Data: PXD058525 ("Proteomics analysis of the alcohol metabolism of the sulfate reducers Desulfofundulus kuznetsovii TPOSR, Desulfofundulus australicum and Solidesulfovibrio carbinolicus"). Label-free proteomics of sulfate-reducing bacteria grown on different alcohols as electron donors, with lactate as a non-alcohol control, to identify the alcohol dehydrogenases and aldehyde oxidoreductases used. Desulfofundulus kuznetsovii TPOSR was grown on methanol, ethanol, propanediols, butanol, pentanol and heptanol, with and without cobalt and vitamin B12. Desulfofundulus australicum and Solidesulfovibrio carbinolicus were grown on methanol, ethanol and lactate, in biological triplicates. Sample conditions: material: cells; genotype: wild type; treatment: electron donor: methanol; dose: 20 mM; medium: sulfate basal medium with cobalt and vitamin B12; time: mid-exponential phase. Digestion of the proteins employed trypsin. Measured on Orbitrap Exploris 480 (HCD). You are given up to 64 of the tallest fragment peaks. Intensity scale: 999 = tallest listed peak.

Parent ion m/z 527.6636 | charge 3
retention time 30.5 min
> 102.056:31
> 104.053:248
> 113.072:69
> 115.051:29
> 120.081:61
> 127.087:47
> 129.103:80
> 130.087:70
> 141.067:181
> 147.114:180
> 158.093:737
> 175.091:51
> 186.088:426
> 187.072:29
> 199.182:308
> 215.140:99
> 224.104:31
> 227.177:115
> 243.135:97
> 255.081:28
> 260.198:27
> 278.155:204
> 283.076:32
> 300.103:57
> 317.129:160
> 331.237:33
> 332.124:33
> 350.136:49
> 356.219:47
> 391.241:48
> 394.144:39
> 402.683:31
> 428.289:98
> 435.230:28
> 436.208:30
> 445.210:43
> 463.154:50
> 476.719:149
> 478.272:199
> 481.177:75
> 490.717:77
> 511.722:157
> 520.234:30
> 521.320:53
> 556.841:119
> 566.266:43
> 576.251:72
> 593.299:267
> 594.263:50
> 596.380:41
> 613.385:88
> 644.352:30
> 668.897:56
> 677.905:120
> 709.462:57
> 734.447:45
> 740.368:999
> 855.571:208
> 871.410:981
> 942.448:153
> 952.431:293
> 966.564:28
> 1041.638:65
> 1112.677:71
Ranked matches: {"LLELAGEPSKLVAIK": "99%"}
Chemical formula: C73H129N17O21; Error: +8.9 ppm; Cleavages seen: 9 of 14; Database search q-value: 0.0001; Protein: PBS lyase (C3Y92_05185, A0A4P6HI03); Location: 580-594; Observed mass: 1579.969 Da; Residues whose order the peaks leave open: G6-E7, P8-V12
Fragment annotation:
Imm-E: 102.056
y1-H2O+: 129.103
y1-NH3+: 130.087
y1+: 147.114
a2+: 199.182
b2+: 227.177
y2+: 260.198
y3+: 331.237
b3+: 356.219
y8++: 428.289
y10++: 521.320
y11++: 556.841
internal-PSKLVA: 596.380
y12++: 613.385
y13-H2O++: 668.897
y13++: 677.905
y14++: 734.447
y8+: 855.571
y10+: 1041.638
y11+: 1112.677